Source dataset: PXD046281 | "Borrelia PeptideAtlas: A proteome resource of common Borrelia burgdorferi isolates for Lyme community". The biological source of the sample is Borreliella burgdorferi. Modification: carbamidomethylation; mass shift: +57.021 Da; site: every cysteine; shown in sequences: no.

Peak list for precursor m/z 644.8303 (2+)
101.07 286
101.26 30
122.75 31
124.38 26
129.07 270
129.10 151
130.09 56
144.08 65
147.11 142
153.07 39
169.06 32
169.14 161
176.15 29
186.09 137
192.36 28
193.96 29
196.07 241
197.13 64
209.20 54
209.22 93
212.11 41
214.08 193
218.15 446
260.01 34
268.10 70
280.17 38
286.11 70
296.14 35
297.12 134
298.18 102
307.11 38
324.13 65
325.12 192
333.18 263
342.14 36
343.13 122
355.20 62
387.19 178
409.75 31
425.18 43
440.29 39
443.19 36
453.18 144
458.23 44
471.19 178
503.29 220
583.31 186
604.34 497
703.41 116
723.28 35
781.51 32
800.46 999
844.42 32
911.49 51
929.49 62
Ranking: no confident match
Measured neutral mass: 1287.646 Da